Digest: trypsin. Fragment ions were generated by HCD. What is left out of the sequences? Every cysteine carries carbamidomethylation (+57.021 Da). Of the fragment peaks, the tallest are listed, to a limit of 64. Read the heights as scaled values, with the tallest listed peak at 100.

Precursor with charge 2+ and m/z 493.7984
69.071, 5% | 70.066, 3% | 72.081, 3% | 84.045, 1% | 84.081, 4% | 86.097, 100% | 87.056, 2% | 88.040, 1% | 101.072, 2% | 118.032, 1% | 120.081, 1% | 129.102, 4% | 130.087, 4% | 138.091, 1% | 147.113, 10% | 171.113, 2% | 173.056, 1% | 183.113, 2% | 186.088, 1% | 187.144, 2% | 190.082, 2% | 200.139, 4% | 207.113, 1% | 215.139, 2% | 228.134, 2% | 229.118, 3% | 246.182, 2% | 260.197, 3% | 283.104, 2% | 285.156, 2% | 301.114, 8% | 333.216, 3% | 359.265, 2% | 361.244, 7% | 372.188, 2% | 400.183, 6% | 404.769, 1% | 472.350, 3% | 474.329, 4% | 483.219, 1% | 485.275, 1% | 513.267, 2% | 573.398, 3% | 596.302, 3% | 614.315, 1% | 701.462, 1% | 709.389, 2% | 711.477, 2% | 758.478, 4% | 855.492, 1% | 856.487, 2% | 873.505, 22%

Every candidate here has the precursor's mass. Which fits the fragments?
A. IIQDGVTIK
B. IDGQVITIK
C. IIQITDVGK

Best fit: B

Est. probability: 99%
Fragment ions: y1 at 147.113, y2 at 260.197, y3 at 361.244, y4 at 474.329, y5 at 573.398, y6 at 701.462, y7 at 758.478, y8 at 873.505, b2 at 229.118, b5 at 513.267, y1-H2O at 129.102, y1-NH3 at 130.087, y8-H2O at 855.492, b7-H2O at 709.389, a5 at 485.275, internal-DG at 173.056, internal-GQ at 186.088, internal-IT-CO at 187.144, internal-QV-CO at 200.139, internal-IT at 215.139, internal-QV at 228.134, internal-GQV at 285.156, internal-DGQ at 301.114, internal-DGQV at 400.183, Imm-V at 72.081, Imm-Q-NH3 at 84.045, Imm-K-NH3 at 84.081, Imm-L/I at 86.097, Imm-D at 88.040, Imm-Q at 101.072